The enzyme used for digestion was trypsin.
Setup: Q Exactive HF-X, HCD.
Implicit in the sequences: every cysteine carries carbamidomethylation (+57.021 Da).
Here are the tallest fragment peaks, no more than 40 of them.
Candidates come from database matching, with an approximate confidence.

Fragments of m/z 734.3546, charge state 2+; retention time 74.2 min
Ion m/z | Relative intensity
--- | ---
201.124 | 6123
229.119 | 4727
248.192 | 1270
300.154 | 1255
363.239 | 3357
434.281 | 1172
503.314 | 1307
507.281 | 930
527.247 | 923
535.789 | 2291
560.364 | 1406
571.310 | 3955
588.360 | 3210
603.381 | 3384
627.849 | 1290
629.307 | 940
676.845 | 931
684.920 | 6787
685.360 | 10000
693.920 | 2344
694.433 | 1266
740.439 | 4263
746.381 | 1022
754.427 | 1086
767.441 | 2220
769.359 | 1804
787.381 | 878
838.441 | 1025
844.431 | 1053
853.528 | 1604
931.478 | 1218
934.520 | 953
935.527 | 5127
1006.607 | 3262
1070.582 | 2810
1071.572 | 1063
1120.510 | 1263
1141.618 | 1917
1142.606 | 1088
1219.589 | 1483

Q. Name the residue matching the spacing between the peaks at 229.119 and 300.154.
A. The residue mass of alanine (A) is 71.037, which matches the gap of 71.035.

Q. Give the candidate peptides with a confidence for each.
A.
1. DLAGCIHGLS[Phospho]NVK[Label:2H(4)] | high

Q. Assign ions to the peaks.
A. a2 at 201.124, b2 at 229.119, b3 at 300.154, y9-H3PO4++ at 507.281, y10-H3PO4++ at 535.789, y11-H3PO4++ at 571.310, y6-H3PO4 at 603.381, y12-H3PO4++ at 627.849, y12++ at 676.845, precursor-H3PO4++ at 685.360, y7-H3PO4 at 740.439, y8-H3PO4 at 853.528, y10-H3PO4 at 1070.582, b11-H3PO4 at 1120.510, y11-H3PO4 at 1141.618, b12-H3PO4 at 1219.589

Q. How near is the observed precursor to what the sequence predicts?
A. Theory gives m/z 734.3518; the error is then +3.8 ppm.